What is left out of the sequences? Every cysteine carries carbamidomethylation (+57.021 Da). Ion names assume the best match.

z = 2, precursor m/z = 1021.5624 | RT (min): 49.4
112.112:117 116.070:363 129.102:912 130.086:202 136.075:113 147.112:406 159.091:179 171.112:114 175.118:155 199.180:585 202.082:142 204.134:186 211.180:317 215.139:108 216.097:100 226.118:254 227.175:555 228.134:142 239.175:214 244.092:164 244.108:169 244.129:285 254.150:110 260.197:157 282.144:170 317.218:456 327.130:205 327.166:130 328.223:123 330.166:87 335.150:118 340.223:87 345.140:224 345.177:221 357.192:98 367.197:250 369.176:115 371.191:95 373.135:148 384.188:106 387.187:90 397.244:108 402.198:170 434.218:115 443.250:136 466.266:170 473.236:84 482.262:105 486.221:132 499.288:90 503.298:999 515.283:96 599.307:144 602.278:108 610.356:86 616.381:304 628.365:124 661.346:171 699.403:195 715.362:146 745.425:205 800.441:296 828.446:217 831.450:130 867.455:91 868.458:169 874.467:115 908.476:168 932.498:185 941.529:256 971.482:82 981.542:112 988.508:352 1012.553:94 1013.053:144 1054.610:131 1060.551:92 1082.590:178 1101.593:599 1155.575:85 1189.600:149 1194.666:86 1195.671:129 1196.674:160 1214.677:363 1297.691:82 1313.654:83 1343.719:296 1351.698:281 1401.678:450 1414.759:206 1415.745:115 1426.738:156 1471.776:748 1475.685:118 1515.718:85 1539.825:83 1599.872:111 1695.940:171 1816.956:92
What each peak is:
y1 147.112
y2 260.197
y3 317.218
y4 503.298
y5 616.381
y6 745.425
y7 874.467
y8 988.508
y9 1101.593
y10 1214.677
y11 1343.719
y12 1414.759
y13 1471.776
y14 1599.872
y14++ 800.441
y16++ 908.476
b2 227.175
b3 328.223
b4 443.250
b6 628.365
b7 699.403
b8 828.446
b9 941.529
b10 1054.610
b12 1297.691
b13 1426.738
b14 1539.825
y1-H2O 129.102
y1-NH3 130.086
y8-NH3 971.482
y10-H2O 1196.674
b6-H2O 610.356
a2 199.180
p-H2O++ 1012.553
p-NH3++ 1013.053
int GL 171.112
int LT 215.139
int NE-CO 216.097
int LN 228.134
int NE 244.092
int WG 244.108
int DK 244.129
int TDK-H2O 327.166
int LTD 330.166
int TDK 345.177
int IWG 357.192
int GAEI 371.191
int NEE 373.135
int TDKG 402.198
int LNEE 486.221
imm(W) 159.091
Interpretation: LLTDKGAEILNEEIWGLK
ID confidence: 99%
Lower-ranked matches: none in contention
Theoretical neutral mass: 2041.1096 Da
Precursor error: +0.3 ppm
Intensity explained: 62%
Bond coverage: 16 of 17
From protein: Small ribosomal subunit protein bS6 (rpsF, A0A0H5BL28)
Location: 29-46
Species: Prevotella intermedia
Neutral mass: 2041.110 Da
Residues the ladder does not order: none

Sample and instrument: The sample originates from Prevotella intermedia ATCC 25611 = DSM 20706. Sample details: strain: ATCC 25611; medium: brain-heart infusion and tryptic soy broth with hemin, vitamin K and cysteine; time: 24 h growth. The proteins underwent trypsin digestion. Tandem mass spectra were obtained on Orbitrap Fusion Lumos.